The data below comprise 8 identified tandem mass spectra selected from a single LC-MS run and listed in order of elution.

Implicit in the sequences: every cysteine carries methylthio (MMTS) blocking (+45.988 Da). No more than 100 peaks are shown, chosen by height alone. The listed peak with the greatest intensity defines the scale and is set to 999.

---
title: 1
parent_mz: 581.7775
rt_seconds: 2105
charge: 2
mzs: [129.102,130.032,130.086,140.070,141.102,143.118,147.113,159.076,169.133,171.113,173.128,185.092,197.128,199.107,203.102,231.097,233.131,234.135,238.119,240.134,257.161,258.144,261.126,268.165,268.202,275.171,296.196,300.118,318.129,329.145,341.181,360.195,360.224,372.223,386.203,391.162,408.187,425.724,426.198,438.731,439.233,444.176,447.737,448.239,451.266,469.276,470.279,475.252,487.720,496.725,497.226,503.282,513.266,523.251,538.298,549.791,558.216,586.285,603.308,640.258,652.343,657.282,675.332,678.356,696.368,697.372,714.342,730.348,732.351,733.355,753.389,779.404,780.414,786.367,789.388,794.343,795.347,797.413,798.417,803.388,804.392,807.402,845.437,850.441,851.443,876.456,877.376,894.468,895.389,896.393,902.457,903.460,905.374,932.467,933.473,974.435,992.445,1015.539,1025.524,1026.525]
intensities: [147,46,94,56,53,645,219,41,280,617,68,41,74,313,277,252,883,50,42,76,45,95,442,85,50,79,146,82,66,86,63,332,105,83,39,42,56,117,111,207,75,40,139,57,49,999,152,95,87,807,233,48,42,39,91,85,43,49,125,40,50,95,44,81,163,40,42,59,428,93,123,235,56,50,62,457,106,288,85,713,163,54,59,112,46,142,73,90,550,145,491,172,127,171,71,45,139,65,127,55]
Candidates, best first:
- AVPTGTS(ph)PPQK (95%)
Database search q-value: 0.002 | Neutral mass: 1161.540 Da
Explained peaks: y1 +K 147.113; y2 +Q 275.171; y3 +P 372.223; y4 +P 469.276; y7 +GTS(ph) 794.343; y8 +T 895.389; y9 +P 992.445; y9^2 496.725; b2 +AV 171.113; b3 +P 268.165; y1-H2O 129.102; y1-NH3 130.086; y2-H2O 257.161; y2-NH3 258.144; y4-H2O 451.266; y5-H3PO4 538.298; y7-H3PO4 696.368; y8-H3PO4 797.413; y8-H2O 877.376; y9-H3PO4 894.468; y9-H2O 974.435; y9-H3PO4^2 447.737; y9-H2O^2 487.720; a2 143.118; y9-H3PO4^2 iso1 448.239; y4 iso1 470.279; y9^2 iso1 497.226; y7-H3PO4 iso1 697.372; y7 iso1 795.347; y8-H3PO4 iso1 798.417; y8 iso1 896.393

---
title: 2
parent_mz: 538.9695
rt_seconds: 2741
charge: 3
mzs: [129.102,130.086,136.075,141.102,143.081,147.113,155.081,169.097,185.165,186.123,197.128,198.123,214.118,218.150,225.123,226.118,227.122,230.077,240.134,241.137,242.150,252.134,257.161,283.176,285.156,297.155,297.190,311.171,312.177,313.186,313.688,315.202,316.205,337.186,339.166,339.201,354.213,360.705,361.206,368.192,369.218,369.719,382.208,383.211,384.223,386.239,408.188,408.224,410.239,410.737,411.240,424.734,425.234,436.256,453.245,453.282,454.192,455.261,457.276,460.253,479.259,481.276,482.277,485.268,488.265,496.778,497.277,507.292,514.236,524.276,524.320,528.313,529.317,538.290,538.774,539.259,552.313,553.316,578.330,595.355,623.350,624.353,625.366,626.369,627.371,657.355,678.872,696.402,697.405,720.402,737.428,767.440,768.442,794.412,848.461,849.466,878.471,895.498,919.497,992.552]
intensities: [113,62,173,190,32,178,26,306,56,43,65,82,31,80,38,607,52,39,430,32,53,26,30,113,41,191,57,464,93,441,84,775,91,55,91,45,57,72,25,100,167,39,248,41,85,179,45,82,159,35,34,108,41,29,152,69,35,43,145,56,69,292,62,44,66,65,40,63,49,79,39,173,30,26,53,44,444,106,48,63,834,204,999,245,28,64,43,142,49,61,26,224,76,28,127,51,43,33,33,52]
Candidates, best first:
- APAAAVAAPQAAPAAAPAK (95%)
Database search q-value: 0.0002 | Neutral mass: 1613.887 Da | Specificity: one end was not made by the enzyme
Explained peaks: y1 +K 147.113; y2 +A 218.150; y3 +P 315.202; y4 +A 386.239; y5 +A 457.276; y6 +A 528.313; y7 +P 625.366; y7^2 313.186; y8 +A 696.402; y9 +A 767.440; y9^2 384.223; y10 +Q 895.498; y11 +P 992.552; y11^2 496.778; b2 +AP 169.097; b3 +A 240.134; b4 +A 311.171; b5 +A 382.208; b6 +V 481.276; b7 +A 552.313; b8 +A 623.350; b9 +P 720.402; b10 +Q 848.461; b11 +A 919.497; y1-H2O 129.102; y1-NH3 130.086; y3-H2O 297.190; y10-NH3 878.471; y11-NH3^2 488.265; a2 141.102; a4 283.176; a5 354.213; a6 453.282; a7 524.320; a8 595.355; internal AA 143.081; internal PQ-CO 198.123; internal AAA 214.118; internal PQ 226.118; internal AAV 242.150; internal APQ 297.155; internal VAAP 339.201; internal AAPQ 368.192; internal PAAAP 408.224; internal PAAAV 410.239; internal PAAAPA 479.259; internal PQ iso1 227.122; b3 iso1 241.137; b4 iso1 312.177; y7^2 iso1 313.688; y3 iso1 316.205; b5 iso1 383.211; internal PAAAV iso1 411.240; b6 iso1 482.277; y11^2 iso1 497.277; y6 iso1 529.317; b7 iso1 553.316; b8 iso1 624.353; y7 iso1 626.369; y7 iso2 627.371; y8 iso1 697.405; y9 iso1 768.442; b10 iso1 849.466

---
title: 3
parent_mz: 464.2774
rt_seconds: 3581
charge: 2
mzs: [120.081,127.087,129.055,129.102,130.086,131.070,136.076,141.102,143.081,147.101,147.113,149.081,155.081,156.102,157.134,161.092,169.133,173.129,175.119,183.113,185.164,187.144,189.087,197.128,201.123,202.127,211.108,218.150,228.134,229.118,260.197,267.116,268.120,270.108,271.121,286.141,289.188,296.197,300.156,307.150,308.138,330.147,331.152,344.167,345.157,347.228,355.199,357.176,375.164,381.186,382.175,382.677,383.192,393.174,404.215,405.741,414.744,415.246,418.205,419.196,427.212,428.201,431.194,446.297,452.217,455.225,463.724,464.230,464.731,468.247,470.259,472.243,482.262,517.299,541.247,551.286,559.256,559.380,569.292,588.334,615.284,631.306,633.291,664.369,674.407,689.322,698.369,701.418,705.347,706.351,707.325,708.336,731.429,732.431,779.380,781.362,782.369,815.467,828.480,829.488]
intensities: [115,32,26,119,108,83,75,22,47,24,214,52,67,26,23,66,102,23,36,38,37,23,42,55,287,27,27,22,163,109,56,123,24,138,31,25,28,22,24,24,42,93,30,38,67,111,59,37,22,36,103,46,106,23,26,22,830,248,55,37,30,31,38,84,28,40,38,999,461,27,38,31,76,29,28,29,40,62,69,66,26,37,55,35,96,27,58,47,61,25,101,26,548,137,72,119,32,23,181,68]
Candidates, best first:
- VPGDIVSIK (99%)
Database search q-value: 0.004 | Neutral mass: 926.540 Da | Specificity: one end was not made by the enzyme
Explained peaks: y1 +K 147.113; y2 +I 260.197; y3 +S 347.228; y4 +V 446.297; y5 +I 559.380; y6 +D 674.407; y7 +G 731.429; y8 +P 828.480; y8^2 414.744; b2 +VP 197.128; b5 +GDI 482.262; y1-H2O 129.102; y1-NH3 130.086; y8-H2O^2 405.741; a2 169.133; internal PGD 270.108; internal GDI 286.141; internal PGDI 383.192; internal PGDIVS 569.292; y8^2 iso1 415.246; y7 iso1 732.431; y8 iso1 829.488

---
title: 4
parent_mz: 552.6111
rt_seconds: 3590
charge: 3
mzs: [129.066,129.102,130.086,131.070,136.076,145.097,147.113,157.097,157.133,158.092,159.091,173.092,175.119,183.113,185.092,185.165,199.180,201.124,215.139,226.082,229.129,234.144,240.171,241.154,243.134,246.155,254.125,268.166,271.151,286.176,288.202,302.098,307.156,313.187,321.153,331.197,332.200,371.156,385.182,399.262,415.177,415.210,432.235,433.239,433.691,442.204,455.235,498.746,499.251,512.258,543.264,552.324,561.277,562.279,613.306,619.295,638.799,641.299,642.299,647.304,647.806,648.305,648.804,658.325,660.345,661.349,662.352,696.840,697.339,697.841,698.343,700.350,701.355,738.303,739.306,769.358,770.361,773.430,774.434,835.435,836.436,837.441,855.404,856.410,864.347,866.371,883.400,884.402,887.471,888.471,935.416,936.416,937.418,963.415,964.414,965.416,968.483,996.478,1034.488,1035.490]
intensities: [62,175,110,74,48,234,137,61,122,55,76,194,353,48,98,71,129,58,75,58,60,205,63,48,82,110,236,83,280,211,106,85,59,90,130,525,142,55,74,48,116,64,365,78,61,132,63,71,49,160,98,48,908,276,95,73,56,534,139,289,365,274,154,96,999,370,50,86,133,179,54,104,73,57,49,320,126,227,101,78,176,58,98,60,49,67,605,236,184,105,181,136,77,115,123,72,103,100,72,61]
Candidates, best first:
- NRPSGEQNLVEWAR (99%)
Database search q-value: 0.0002 | Neutral mass: 1654.811 Da
Explained peaks: y1 +R 175.119; y2 +A 246.155; y3 +W 432.235; y4 +E 561.277; y5 +V 660.345; y6 +L 773.430; y7 +N 887.471; b2 +NR 271.151; b4 +PS 455.235; b5 +G 512.258; b6 +E 641.299; b6^2 321.153; b7 +Q 769.358; b7^2 385.182; b8 +N 883.400; b8^2 442.204; b9 +L 996.478; b9^2 498.746; y1-NH3 158.092; y2-NH3 229.129; y3-NH3 415.210; y4-H2O 543.264; b2-NH3 254.125; b8-NH3 866.371; b8-NH3^2 433.691; b12-H2O^2 696.840; a6 613.306; a8 855.404; a9 968.483; internal PS-CO 157.097; internal PS 185.092; internal PSGE 371.156; immonium W 159.091; y3 iso1 433.239; b9^2 iso1 499.251; y4 iso1 562.279; b6 iso1 642.299; y5 iso1 661.349; y5 iso2 662.352; b12-H2O^2 iso1 697.339; b12-H2O^2 iso2 697.841; b12-H2O^2 iso3 698.343; b7 iso1 770.361; y6 iso1 774.434; a8 iso1 856.410; b8 iso1 884.402; y7 iso1 888.471

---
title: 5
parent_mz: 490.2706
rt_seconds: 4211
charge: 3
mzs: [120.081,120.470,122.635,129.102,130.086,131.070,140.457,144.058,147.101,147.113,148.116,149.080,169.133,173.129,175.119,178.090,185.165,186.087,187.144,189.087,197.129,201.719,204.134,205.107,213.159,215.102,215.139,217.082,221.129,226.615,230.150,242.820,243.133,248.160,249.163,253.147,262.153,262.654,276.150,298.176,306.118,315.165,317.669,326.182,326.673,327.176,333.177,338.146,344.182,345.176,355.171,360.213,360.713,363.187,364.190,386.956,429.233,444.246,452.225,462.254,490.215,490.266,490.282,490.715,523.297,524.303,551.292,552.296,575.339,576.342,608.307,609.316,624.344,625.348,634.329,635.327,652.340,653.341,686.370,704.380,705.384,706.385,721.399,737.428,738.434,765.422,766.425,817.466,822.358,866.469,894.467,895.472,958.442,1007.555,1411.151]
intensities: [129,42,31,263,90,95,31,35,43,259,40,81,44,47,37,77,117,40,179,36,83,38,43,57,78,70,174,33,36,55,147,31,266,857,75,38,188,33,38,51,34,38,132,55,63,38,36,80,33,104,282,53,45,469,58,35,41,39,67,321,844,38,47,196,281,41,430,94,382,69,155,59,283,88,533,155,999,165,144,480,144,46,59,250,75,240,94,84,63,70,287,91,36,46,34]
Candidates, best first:
- (+26)-DGRPVTIELVDTK (90%)
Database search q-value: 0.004 | Neutral mass: 1467.790 Da
Explained peaks: y1 +K 147.113; y2 +T 248.160; y3 +D 363.187; y4 +V 462.254; y5 +L 575.339; y6 +E 704.380; y7 +I 817.466; b3 +(+26)-DGR 355.171; b3^2 178.090; b4 +P 452.225; b4^2 226.615; b5 +V 551.292; b5^2 276.150; b6 +T 652.340; b6^2 326.673; b7 +I 765.422; b8 +E 894.467; b9 +L 1007.555; y1-H2O 129.102; y1-NH3 130.086; y2-H2O 230.150; y3-H2O 345.176; y4-H2O 444.246; y6-H2O 686.370; y6-NH3^2 344.182; b3-NH3 338.146; b6-H2O 634.329; b6-H2O^2 317.669; a5 523.297; a6 624.344; a7 737.428; a8 866.469; internal PV-CO 169.133; internal LV-CO 185.165; internal TI-CO 187.144; internal DT-CO 189.087; internal PV 197.129; internal LV 213.159; internal VD 215.102; internal TI 215.139; internal DT 217.082; internal IE 243.133; internal PVT 298.176; internal LVDT 429.233; y1 iso1 148.116; y2 iso1 249.163; b6^2 iso1 327.176; y3 iso1 364.190; a5 iso1 524.303; b5 iso1 552.296; y5 iso1 576.342; a6 iso1 625.348; b6-H2O iso1 635.327; b6 iso1 653.341; y6 iso1 705.384; y6 iso2 706.385; a7 iso1 738.434; b7 iso1 766.425; b8 iso1 895.472

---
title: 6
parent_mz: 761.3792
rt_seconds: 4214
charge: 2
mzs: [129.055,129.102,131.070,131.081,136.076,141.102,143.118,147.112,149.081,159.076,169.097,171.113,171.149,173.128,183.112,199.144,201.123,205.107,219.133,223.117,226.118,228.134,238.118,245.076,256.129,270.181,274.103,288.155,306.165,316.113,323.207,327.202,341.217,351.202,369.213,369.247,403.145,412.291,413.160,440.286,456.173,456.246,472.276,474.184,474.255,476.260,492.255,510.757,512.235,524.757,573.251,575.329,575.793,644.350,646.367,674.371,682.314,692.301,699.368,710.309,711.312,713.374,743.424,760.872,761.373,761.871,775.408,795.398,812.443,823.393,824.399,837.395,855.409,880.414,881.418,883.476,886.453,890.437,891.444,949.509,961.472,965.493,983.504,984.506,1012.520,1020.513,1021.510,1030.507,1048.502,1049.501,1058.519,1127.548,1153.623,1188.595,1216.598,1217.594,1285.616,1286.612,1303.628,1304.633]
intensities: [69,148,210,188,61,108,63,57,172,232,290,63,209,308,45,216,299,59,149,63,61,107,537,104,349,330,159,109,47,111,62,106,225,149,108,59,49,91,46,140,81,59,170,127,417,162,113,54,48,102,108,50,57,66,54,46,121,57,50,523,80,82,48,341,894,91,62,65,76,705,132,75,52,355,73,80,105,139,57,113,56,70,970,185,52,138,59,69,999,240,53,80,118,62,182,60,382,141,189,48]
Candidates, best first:
- SADEAVHIGPAPASLS (99%)
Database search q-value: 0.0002 | Neutral mass: 1520.744 Da | Specificity: one end was not made by the enzyme
Explained peaks: y2 +LS 219.133; y3 +S 306.165; y5 +PA 474.255; y8 +GPA 699.368; y9 +I 812.443; y10 +H 949.509; b2 +SA 159.076; b3 +D 274.103; b4 +E 403.145; b5 +A 474.184; b6 +V 573.251; b7 +H 710.309; b8 +I 823.393; b9 +G 880.414; b11 +PA 1048.502; b11^2 524.757; b13 +PA 1216.598; b14 +S 1303.628; y2-H2O 201.123; y3-H2O 288.155; y5-H2O 456.246; b5-H2O 456.173; b7-H2O 692.301; b12-H2O 1127.548; b14-H2O 1285.616; a2 131.081; a7 682.314; a8 795.398; a11 1020.513; a13 1188.595; internal PA-CO 141.102; internal AV-CO 143.118; internal PA 169.097; internal AV 171.113; internal GPA 226.118; internal PAS-H2O 238.118; internal DE 245.076; internal PAS 256.129; internal ADE 316.113; internal PASL 369.213; b7 iso1 711.312; b8 iso1 824.399; b9 iso1 881.418; a11 iso1 1021.510; b11 iso1 1049.501; b13 iso1 1217.594; b14-H2O iso1 1286.612; b14 iso1 1304.633

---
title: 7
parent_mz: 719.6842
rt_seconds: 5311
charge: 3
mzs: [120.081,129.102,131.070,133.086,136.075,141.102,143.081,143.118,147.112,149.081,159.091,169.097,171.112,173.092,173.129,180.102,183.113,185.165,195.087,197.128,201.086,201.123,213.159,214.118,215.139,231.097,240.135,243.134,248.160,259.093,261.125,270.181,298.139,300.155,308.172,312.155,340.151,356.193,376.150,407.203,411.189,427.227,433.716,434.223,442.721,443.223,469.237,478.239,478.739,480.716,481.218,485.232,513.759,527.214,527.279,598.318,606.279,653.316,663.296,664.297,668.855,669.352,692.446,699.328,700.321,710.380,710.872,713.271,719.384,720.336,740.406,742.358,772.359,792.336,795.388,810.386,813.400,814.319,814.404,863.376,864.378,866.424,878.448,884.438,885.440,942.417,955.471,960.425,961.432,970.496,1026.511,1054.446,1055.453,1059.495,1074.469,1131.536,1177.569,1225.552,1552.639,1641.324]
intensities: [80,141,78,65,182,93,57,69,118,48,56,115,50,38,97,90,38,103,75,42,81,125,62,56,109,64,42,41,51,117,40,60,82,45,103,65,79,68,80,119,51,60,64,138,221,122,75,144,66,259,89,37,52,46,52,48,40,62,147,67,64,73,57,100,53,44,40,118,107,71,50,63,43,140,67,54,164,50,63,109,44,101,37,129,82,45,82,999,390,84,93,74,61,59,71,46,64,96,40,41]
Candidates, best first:
- EEVAEIAAAAAAVPAEGGDGETK as its M+1 isotope (99%)
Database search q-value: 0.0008 | Neutral mass: 2156.031 Da (M+1 peak)
Explained peaks: y1 +K 147.112; y2 +T 248.160; y4 +GE 434.223; y6 +GD 606.279; y7 +G 663.296; y8 +E 792.336; y9 +A 863.376; y10 +P 960.425; y10^2 480.716; y11 +V 1059.495; b2 +EE 259.093; b7 742.358; b8 +A 813.400; b9 +A 884.438; b10 +A 955.471; b11 +A 1026.511; y1-H2O 129.102; y3-H2O^2 180.102; y10-H2O 942.417; y16-NH3^2 699.328; b3-H2O 340.151; b4-H2O 411.189; b6-H2O 653.316; b8-H2O 795.388; b9-H2O 866.424; a2 231.097; internal PA-CO 141.102; internal AA 143.081; internal VA-CO 143.118; internal PA 169.097; internal VA 171.112; internal AE-CO 173.092; internal VP 197.128; internal AE 201.086; internal AAA 214.118; internal EI-CO 215.139; internal EI 243.134; internal PAE 298.139; internal EVA 300.155; y10^2 iso1 481.218; y7 iso1 664.297; b8 iso1 814.404; y9 iso1 864.378; b9 iso1 885.440; y10 iso1 961.432

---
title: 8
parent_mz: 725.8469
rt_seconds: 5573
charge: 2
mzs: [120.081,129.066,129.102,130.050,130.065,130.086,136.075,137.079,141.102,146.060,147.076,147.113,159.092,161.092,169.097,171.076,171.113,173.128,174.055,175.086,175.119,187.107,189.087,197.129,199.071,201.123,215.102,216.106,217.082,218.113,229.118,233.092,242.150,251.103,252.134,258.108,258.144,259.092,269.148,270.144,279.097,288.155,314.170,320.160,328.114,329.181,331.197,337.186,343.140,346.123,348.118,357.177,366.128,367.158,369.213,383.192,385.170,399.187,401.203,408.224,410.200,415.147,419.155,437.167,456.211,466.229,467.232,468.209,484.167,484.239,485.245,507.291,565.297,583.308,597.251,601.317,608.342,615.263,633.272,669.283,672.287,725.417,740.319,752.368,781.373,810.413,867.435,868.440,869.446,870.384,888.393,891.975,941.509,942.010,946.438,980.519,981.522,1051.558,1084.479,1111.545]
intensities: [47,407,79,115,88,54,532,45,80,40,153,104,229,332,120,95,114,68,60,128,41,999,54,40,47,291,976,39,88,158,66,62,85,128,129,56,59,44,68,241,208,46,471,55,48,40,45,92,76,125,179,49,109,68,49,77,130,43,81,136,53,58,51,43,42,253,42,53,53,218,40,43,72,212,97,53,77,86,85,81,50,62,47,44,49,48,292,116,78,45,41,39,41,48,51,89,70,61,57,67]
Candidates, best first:
- DVVSTVSEESSLGAA (99%)
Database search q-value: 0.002 | Neutral mass: 1449.679 Da | Specificity: one end was not made by the enzyme
Explained peaks: y2 +AA 161.092; y3 +G 218.113; y4 +L 331.197; b2 +DV 215.102; b3 +V 314.170; b4 +S 401.203; b6 +TV 601.317; b9 +SEE 946.438; b4-H2O 383.192; b5-H2O 484.239; b6-H2O 583.308; a2 187.107; internal LGA 242.150; internal SLG 258.144; internal VST-H2O 270.144; internal VST 288.155; internal SEE-H2O 328.114; internal SLGA 329.181; internal SEE 346.123; b2 iso1 216.106; b5-H2O iso1 485.245

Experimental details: Taxon: Marchantia polymorpha. Peptides were generated by digestion with trypsin. MS2 spectra: HCD, acquired on Orbitrap Exploris 480.